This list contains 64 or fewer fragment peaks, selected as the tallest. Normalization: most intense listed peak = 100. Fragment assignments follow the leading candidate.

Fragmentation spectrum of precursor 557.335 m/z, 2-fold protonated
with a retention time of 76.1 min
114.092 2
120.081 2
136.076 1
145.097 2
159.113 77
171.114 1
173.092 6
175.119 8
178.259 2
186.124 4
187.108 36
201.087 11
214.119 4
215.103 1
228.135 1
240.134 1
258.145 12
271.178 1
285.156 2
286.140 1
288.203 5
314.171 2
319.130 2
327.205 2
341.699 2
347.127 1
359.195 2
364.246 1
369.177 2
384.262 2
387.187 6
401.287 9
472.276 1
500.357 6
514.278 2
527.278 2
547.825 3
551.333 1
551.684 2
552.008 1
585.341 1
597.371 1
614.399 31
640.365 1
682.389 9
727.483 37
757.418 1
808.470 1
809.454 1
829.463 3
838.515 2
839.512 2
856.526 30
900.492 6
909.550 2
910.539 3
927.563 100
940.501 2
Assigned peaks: 175.119 = y1 +R, 288.203 = y2 +I, 401.287 = y3 +L, 500.357 = y4 +V, 614.399 = y5 +N, 727.483 = y6 +I, 364.246 = y6^2+, 856.526 = y7 +E, 927.563 = y8 +A, 187.108 = b2 +SV, 258.145 = b3 +A, 387.187 = b4 +E, 271.178 = y2-NH3, 384.262 = y3-NH3, 597.371 = y5-NH3, 838.515 = y7-H2O, 909.550 = y8-H2O, 910.539 = y8-NH3, 240.134 = b3-H2O, 369.177 = b4-H2O, 159.113 = a2, 359.195 = a4, 171.114 = int VA, 173.092 = int AE-CO, 186.124 = int NV-CO, 201.087 = int AE, 214.119 = int NV, 228.135 = int IN, 314.171 = int AEI, 327.205 = int INV, 839.512 = y7-H2O M+1
Call: SVAEINVLIR
How sure: near certain
Modified residues: none
Molecular formula: C49H88N14O15
Monoisotopic mass: 1112.6554 Da
Share of listed intensity explained: 88%
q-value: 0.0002
Protein match: Zinc finger and BTB domain-containing protein 12 (ZBTB12, Q9Y330)
Residues: 450-459
Species: Homo sapiens
Order taken from the database: S1-V2

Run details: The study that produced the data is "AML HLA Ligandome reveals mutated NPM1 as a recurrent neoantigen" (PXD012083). The sample was taken from Homo sapiens. Prep note: protease digestion skipped. For these spectra the fragmentation method was HCD.